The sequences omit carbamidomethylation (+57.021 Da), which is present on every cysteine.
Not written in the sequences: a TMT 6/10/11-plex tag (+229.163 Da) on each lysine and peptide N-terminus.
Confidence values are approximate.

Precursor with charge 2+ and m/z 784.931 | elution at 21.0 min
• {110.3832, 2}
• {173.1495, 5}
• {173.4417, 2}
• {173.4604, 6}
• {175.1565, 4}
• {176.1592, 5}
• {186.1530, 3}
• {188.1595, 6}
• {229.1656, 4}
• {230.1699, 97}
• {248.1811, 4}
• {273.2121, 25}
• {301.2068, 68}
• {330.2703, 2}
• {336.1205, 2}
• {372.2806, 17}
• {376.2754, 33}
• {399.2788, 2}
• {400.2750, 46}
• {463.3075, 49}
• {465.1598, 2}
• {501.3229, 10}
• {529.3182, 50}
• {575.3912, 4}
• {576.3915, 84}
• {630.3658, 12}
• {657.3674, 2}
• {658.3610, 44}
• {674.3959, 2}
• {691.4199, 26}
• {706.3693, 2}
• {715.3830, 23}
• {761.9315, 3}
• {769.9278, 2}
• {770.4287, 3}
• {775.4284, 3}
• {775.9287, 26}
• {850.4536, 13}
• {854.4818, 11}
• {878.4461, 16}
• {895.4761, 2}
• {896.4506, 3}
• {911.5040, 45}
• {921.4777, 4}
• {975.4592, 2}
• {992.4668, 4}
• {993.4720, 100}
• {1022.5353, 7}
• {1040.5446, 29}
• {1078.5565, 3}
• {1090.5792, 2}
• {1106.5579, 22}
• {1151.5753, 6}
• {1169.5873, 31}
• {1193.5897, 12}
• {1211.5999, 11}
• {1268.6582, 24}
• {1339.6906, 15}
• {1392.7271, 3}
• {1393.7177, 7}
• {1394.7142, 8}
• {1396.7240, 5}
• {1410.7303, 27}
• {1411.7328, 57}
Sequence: AVEEGYDISK
P(correct): 99%
Chemical formula: C64[13C]8H115N13[15N]2O23 | Theoretical neutral mass: 1567.8499 Da | Matched intensity: 82% | Bonds covered: 9 of 9 | Neutral mass: 1567.847 Da
Ion assignments: [(993.47, "b7"), (230.17, "tag ion"), (576.39, "y3"), (301.21, "b1"), (529.32, "b3"), (463.31, "y2"), (400.28, "b2"), (911.50, "y6"), (658.36, "b4"), (376.28, "y1"), (1169.59, "y8"), (1040.54, "y7"), (775.93, "p-H2O++"), (691.42, "y4"), (273.21, "a1"), (1268.66, "y9"), (715.38, "b5"), (1106.56, "b8"), (372.28, "a2"), (878.45, "b6"), (850.45, "a6"), (630.37, "a4"), (1193.59, "b9"), (854.48, "y5"), (501.32, "a3"), (1022.54, "y7-H2O"), (1151.58, "y8-H2O"), (1078.56, "a8"), (975.46, "b7-H2O"), (674.40, "y4-NH3"), (465.16, "internal EGYD"), (336.12, "internal GYD")]

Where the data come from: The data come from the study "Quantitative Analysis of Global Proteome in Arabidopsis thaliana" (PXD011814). Organism(s): Arabidopsis thaliana. Sample details: material: seedling. The protease used was trypsin. How were the spectra acquired? On Q Exactive, using HCD.